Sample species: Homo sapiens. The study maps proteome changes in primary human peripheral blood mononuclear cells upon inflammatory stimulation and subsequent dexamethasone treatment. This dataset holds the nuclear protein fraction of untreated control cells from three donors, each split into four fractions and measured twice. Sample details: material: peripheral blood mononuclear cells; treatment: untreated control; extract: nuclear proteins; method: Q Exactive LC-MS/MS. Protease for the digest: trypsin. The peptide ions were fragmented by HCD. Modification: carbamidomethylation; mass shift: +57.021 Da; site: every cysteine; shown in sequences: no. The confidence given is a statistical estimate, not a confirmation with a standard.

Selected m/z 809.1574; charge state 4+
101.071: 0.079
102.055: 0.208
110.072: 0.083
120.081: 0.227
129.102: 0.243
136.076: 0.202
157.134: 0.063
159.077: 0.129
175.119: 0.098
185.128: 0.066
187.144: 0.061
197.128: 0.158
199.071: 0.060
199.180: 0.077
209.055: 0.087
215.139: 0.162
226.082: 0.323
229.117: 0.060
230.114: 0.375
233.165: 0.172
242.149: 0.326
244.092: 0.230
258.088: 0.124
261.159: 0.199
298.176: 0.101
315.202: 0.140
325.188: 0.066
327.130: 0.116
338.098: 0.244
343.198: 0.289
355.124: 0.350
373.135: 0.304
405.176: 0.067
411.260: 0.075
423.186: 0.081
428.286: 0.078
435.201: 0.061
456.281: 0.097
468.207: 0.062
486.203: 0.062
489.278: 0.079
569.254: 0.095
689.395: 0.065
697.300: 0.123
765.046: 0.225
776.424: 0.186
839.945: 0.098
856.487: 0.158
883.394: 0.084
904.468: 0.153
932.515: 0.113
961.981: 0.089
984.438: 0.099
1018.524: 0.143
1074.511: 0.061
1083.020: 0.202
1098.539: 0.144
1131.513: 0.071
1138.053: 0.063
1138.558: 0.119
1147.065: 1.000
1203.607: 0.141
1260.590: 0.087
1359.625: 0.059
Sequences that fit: {"ENEITGALLPCLDESRFENLGVSSLGERK": "90%"}
Molecular formula: C137H225N39O49S; Matched intensity: 66%; Cleavages seen: 13 of 28; Protein match: Deoxynucleoside triphosphate triphosphohydrolase SAMHD1 (SAMHD1, Q9Y3Z3); Position in protein: 70-98; Species: Homo sapiens
Interpreted peaks: {"y(4)": 489.278, "y(6)": 689.395, "y(7)": 776.424, "y(9)": 932.515, "y(15)^2+": 839.945, "y(16)^2+": 904.468, "y(17)^2+": 961.981, "y(18)^2+": 1018.524, "y(19)^2+": 1098.539, "y(20)^2+": 1147.065, "y(20)^3+": 765.046, "y(21)^2+": 1203.607, "b(2)": 244.092, "b(3)": 373.135, "y(1)-H2O": 129.102, "y(20)-H2O^2+": 1138.053, "y(20)-NH3^2+": 1138.558, "b(2)-H2O": 226.082, "b(3)-H2O": 355.124, "b(4)-H2O": 468.207, "b(5)-H2O": 569.254, "a(1)": 102.055, "int. AL-CO": 157.134, "int. TG": 159.077, "int. AL": 185.128, "int. IT-CO": 187.144, "int. IT-H2O": 197.128, "int. IT": 215.139, "int. LD": 229.117, "int. TGA": 230.114, "int. GAL": 242.149, "int. ITGA": 343.198, "int. PCLD": 486.203, "F immonium": 120.081}